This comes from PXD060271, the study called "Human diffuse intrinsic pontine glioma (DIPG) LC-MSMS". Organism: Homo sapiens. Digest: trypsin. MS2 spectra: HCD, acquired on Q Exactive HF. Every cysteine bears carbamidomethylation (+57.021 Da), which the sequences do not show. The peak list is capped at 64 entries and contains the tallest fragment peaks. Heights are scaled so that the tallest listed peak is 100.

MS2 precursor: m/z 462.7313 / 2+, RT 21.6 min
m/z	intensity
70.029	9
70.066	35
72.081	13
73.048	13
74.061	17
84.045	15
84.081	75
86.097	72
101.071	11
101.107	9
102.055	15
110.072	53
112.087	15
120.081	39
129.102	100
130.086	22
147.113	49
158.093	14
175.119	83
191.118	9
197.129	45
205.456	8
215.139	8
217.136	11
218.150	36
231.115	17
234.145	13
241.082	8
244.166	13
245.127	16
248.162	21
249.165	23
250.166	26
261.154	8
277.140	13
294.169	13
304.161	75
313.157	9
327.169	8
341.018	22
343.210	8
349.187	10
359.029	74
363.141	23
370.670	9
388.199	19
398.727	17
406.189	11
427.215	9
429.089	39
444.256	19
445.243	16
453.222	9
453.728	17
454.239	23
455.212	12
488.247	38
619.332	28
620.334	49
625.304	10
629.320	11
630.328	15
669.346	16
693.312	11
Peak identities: 175.119 = y_1, 304.161 = y_2, 488.247 = y_4, 625.304 = y_5, 313.157 = y_5++, 370.670 = y_6++, 406.189 = y_7++, 158.093 = y_1-NH3, 453.728 = prec-H2O++, 70.066 = imm(P), 84.045 = imm(E-H2O), 86.097 = imm(L/I), 102.055 = imm(E), 110.072 = imm(H), 112.087 = imm(R-NH3)
Best candidate: LADHPSER
Certainty: secure
Mods: none
Formula: C38H61N13O14
Matched intensity: 30%
Cleavages seen: 6 of 7
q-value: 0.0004